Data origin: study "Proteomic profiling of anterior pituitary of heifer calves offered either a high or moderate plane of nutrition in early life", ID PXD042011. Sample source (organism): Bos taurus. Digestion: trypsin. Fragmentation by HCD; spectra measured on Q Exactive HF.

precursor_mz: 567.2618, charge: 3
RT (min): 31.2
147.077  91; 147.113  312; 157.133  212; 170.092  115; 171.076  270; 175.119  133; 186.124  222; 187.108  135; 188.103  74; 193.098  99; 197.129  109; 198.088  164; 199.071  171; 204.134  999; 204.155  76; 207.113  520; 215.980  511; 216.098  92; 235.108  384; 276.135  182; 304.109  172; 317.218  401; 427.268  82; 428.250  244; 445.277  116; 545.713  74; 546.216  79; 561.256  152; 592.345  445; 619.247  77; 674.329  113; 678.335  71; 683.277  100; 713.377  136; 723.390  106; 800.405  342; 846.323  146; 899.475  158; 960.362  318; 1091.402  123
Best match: QSSSSRDDNMFQIGK [very strong, 99%]
Theoretical neutral mass: 1698.7631 Da; Precursor mass error: +0.2 ppm; Backbone bonds with an ion: 7 of 14; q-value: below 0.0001; From protein: Activated RNA polymerase II transcriptional coactivator p15 (SUB1, A0A3Q1MMQ9); Position in protein: 94-108; Precursor neutral mass: 1698.764 Da; Stretches of unproven order: Q1-S2, S3-N9
Labelled peaks: 147.113 y1+, 186.124 y2-H2O+, 187.108 y2-NH3+, 188.103 a2+, 198.088 b2-H2O+, 199.071 b2-NH3+, 204.134 y2+, 216.098 b2+, 276.135 FQ internal, 317.218 y3+, 427.268 y4-H2O+, 428.250 y4-NH3+, 445.277 y4+, 545.713 b10-H2O++, 546.216 b10-H2O++ isotope, 561.256 parent-H2O+++, 592.345 y5+, 619.247 b11-H2O++, 683.277 b12-H2O++, 723.390 y6+, 846.323 b8-NH3+, 960.362 b9-NH3+, 1091.402 b10-NH3+